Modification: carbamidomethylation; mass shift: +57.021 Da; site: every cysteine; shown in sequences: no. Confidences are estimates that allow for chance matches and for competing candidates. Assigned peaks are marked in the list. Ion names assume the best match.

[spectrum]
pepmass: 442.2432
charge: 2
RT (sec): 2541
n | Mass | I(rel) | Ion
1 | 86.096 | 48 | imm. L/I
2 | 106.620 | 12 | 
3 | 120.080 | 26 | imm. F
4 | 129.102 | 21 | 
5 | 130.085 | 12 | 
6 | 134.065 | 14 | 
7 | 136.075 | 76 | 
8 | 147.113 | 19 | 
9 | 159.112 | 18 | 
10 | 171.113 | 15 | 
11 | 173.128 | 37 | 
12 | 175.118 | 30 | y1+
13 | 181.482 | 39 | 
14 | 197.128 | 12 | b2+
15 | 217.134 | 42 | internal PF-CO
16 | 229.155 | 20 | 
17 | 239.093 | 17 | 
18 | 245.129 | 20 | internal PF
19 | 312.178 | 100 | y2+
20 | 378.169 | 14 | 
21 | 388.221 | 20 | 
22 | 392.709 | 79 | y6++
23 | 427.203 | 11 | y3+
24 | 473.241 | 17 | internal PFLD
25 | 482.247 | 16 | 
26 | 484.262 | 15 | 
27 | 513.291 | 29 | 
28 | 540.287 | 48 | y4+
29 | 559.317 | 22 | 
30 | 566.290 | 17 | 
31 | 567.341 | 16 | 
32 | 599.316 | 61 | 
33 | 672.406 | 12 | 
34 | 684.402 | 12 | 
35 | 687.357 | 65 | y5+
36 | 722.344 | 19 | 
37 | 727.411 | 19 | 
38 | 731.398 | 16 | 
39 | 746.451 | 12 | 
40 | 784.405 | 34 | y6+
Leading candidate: VPFLDHR
Certainty: secure, 99%
Formula: C41H62N12O10 | Calculated monoisotopic mass: 882.4712 Da | Precursor error: +0.7 ppm | Intensity explained: 47% | Bonds covered: 6 of 6 | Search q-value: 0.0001 | Protein: Asparagine synthetase [glutamine-hydrolyzing] (ASNS, P08243) | Protein's organism: Homo sapiens | Order taken from the database: none

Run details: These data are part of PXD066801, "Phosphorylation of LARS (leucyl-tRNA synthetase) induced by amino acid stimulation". Species sampled: Homo sapiens. Recorded for this sample: strain: HEK293T; material: cells; genotype: overexpression of FLAG-tagged LARS; extract: anti-FLAG affinity purification, in-gel digest of LARS band. Proteins were proteolysed with trypsin. Mass spectrometer: Orbitrap Eclipse.